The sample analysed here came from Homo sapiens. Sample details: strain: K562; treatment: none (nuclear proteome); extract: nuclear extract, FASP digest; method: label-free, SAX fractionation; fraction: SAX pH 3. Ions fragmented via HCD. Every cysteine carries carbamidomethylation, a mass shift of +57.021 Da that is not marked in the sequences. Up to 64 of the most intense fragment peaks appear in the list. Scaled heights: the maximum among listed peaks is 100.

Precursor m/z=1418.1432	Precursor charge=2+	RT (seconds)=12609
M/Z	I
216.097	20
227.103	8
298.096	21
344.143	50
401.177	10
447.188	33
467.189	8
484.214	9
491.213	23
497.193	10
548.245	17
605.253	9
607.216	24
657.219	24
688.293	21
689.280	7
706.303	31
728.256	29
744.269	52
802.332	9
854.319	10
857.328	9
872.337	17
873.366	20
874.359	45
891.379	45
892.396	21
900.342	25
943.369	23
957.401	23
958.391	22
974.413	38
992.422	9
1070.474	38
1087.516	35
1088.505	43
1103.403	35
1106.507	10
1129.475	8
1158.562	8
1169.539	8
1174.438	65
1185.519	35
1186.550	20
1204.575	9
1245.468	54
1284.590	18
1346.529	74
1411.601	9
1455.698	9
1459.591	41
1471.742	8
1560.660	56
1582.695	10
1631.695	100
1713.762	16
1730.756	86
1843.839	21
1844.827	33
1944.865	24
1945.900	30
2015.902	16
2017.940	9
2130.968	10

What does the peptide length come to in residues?
26 residues.

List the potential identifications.
DDLFNTNATIVATLTAACAQHCPEAM (confidence 99%)

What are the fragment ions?
1631.70,y15
1730.76,y16
1346.53,y12
1174.44,y10
1560.66,y14
1245.47,y11
744.27,y6
344.14,b3
874.36,b8-NH3
891.38,b8
1088.51,b10-NH3
1459.59,y13
974.41,b9-H2O
1087.52,b10-H2O
1103.40,y9
1844.83,y17 M+1
447.19,y4
706.30,b6
1945.90,b19-H2O
607.22,y5
1944.87,y18
943.37,y8
491.21,b4
1843.84,y17
688.29,b6-H2O
298.10,internal HC
1186.55,b11-H2O
873.37,b8-H2O
216.10,internal NT
872.34,y7
2015.90,y19
1713.76,y16-NH3
401.18,internal NTNA
497.19,internal CAQH
1106.51,b21-NH3²⁺
854.32,y7-H2O
802.33,b7-H2O
1204.58,b11
605.25,b5
992.42,b9
1471.74,b14-H2O
227.10,internal PE
689.28,b6-NH3

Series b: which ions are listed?
b3, b4, b5, b6, b8, b9 and b11.

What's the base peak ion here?
m/z 1631.695 is assigned as y15, that is, the last 15 residues (ATLTAACAQHCPEAM), charge 1+.

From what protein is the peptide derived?
Malate dehydrogenase, mitochondrial (MDH2, P40926), residues 111 to 136.

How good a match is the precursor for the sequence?
The calculated m/z is 1418.1410, so the error is +1.6 ppm.